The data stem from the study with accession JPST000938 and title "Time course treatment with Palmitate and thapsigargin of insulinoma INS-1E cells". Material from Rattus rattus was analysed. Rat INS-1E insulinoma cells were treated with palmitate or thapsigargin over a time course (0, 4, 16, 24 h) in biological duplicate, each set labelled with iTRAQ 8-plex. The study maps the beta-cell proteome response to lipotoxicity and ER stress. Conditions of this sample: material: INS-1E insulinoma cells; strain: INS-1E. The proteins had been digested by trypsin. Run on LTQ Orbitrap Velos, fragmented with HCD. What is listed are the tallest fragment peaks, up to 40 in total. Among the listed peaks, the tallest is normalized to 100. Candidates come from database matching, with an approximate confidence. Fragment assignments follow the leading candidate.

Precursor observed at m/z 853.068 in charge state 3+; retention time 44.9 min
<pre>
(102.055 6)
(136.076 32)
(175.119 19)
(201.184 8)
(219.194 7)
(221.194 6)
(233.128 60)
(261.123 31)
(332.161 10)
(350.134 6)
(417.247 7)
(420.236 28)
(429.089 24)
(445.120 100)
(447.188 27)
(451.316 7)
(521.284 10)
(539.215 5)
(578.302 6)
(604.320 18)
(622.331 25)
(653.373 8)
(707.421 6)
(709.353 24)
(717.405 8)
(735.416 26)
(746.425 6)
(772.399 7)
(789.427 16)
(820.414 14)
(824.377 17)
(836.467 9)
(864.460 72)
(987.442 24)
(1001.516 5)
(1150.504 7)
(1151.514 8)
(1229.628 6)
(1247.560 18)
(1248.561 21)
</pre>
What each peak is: 175.119 y1; 417.247 y3; 709.353 y5; 824.377 y6; 987.442 y7; 1150.504 y8; 1247.560 y9; 420.236 b1; 521.284 b2; 622.331 b3; 735.416 b4; 864.460 b5; 604.320 b3-H2O; 717.405 b4-H2O; 707.421 a4; 836.467 a5; 233.128 internal PY-CO; 261.123 internal PY; 332.161 internal PYA; 350.134 internal YAD; 447.188 internal PYAD; 539.215 internal DPYY; 102.055 imm(E); 136.076 imm(Y); 1151.514 y8 iso1; 1248.561 y9 iso1
Plausible peptides:
#1 (itraq8)-DTTLEPYADPYYDYEIER (very high, 99%)
Mods: an iTRAQ 8-plex tag on the N-terminus
Chemical formula: C109[13C]7H165N24[15N]O40
Matched intensity: 70%
Backbone bonds with an ion: 12 of 17
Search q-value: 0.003
Source protein: Zinc finger CCCH domain-containing protein 18 (Zc3h18, Q6TQE1)
Protein positions: 356-373
Neutral mass: 2556.182 Da
Residues whose order the peaks leave open: P6-D9, Y14-E15, I16-E17